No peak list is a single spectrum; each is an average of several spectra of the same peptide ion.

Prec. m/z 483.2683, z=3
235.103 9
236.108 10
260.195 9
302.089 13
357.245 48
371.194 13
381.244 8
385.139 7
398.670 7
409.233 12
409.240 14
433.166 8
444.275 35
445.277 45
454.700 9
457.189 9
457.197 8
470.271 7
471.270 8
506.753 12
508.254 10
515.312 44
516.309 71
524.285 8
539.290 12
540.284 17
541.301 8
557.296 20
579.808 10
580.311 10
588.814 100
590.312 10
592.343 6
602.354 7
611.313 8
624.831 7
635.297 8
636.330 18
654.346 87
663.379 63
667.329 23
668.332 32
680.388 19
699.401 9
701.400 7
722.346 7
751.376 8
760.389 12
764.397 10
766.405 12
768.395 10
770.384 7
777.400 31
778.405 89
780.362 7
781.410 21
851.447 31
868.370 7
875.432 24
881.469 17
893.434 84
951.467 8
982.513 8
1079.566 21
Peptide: SLAPPTLNPSVSHK [confident]
Calculated monoisotopic mass: 1446.7831 Da
Explained intensity: 31%
Residues the ladder does not order: S1-A3, S12-K14
Ion assignments:
235.103 9 unassigned
236.108 10 unassigned
260.195 9 unassigned
302.089 13 unassigned
357.245 48 unassigned
371.194 13 y(3)
381.244 8 unassigned
385.139 7 unassigned
398.670 7 unassigned
409.233 12 unassigned
409.240 14 PPTL internal
433.166 8 unassigned
444.275 35 unassigned
445.277 45 unassigned
454.700 9 unassigned
457.189 9 unassigned
457.197 8 unassigned
470.271 7 y(4)
471.270 8 unassigned
506.753 12 unassigned
508.254 10 unassigned
515.312 44 unassigned
516.309 71 unassigned
524.285 8 unassigned
539.290 12 y(5)-H2O
540.284 17 y(10)^2+
541.301 8 unassigned
557.296 20 y(5)
579.808 10 y(11)-H2O^2+
580.311 10 y(11)-H2O^2+ isotope
588.814 100 y(11)^2+
590.312 10 unassigned
592.343 6 unassigned
602.354 7 unassigned
611.313 8 unassigned
624.831 7 unassigned
635.297 8 unassigned
636.330 18 y(6)-H2O
654.346 87 y(6)
663.379 63 unassigned
667.329 23 unassigned
668.332 32 unassigned
680.388 19 b(7)
699.401 9 unassigned
701.400 7 unassigned
722.346 7 unassigned
751.376 8 unassigned
760.389 12 unassigned
764.397 10 unassigned
766.405 12 unassigned
768.395 10 y(7)
770.384 7 unassigned
777.400 31 b(8)-NH3
778.405 89 unassigned
780.362 7 unassigned
781.410 21 unassigned
851.447 31 unassigned
868.370 7 unassigned
875.432 24 unassigned
881.469 17 y(8)
893.434 84 unassigned
951.467 8 unassigned
982.513 8 y(9)
1079.566 21 y(10)

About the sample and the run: Organism: Zea mays. The peptide ions were fragmented by CID.